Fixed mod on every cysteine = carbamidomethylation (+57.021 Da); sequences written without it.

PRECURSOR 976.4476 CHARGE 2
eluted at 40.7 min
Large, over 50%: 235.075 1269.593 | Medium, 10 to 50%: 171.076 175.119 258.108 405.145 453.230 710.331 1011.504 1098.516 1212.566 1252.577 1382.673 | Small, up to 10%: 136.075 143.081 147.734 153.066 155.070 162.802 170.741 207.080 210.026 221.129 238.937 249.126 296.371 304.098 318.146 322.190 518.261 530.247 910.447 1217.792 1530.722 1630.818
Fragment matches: y1 = 175.119 | y2 = 322.190 | y3 = 453.230 | y5 = 710.331 | y7 = 910.447 | y8 = 1011.504 | y9 = 1098.516 | y10 = 1212.566 | y11 = 1269.593 | y12 = 1382.673 | y14 = 1630.818 | b2 = 235.075 | y11-NH3 = 1252.577 | b2-CH4SO = 171.076 | b3-CH4SO = 258.108 | b3-H2O = 304.098 | b4-H2O = 405.145 | a2 = 207.080 | int TF-CO = 221.129 | int TF = 249.126
Call: M(+15.99)SSTFIGNSTSIQEMFR (99%)
Formula: C82H130N22O29S2
Theoretical neutral mass: 1950.8815 Da
Explained intensity: 82%
Bonds covered: 12 of 16
Neutral mass: 1950.881 Da

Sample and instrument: In terms of species, the sample is from Glycine max. Sample details: strain: Williams 82; material: stem; genotype: GmIFS2-YFP transgenic; treatment: Sclerotinia sclerotiorum infection; extract: anti-GFP co-immunoprecipitation. The digesting enzyme was trypsin. The mass spectrometer was Q Exactive.